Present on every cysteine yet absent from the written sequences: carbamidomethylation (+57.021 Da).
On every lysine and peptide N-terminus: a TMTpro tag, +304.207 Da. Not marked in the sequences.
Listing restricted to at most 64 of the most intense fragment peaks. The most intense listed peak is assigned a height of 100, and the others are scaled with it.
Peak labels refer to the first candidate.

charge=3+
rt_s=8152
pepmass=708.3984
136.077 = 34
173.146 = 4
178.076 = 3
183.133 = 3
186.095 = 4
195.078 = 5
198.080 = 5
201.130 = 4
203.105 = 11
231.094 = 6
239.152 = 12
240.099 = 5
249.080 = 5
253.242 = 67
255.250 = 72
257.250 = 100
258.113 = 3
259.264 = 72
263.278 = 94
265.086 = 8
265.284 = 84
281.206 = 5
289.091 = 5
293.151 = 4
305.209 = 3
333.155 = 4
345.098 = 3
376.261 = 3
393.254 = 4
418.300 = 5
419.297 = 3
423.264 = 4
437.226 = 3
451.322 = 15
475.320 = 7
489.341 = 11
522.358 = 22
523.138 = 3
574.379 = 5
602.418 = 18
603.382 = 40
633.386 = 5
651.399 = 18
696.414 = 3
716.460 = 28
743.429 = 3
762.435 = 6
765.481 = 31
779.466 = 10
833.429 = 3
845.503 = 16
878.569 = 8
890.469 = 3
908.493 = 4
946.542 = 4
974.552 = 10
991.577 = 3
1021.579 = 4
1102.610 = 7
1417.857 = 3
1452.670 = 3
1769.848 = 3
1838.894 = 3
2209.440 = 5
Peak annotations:
418.300,b_1
451.322,y_1
475.320,b_2
522.358,y_2
603.382,b_3
633.386,y_3-H2O
651.399,y_3
716.460,b_4
762.435,y_4-NH3
779.466,y_4
845.503,b_5
908.493,y_5
974.552,b_6
1021.579,y_6
1102.610,b_7
What it could be:
- IGQLEEQLEQEAK | 99%
Mods: only the fixed ones
Molecular formula: C80[13C]14H157N19[15N]4O31
Error: -1.6 ppm
Intensity explained: 21%
Protein: Myosin-10 (Myh10, A0A8C2MF92)
Location: 1854-1866
Organism: Cricetulus griseus
Order taken from the database: none

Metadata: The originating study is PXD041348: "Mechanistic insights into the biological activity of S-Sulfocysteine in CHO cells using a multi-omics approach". Species of origin: Cricetulus griseus. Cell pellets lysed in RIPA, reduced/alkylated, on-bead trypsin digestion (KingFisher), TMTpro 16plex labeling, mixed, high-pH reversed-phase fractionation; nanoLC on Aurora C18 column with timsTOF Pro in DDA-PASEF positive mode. Sample conditions: run type: fraction series; strain: CHO-K1 GS; material: cells; extract: tryptic peptides, high pH reversed-phase fraction; fraction: fraction 2. The protein sample was treated with trypsin for digestion. Note that the instrument was timsTOF Pro.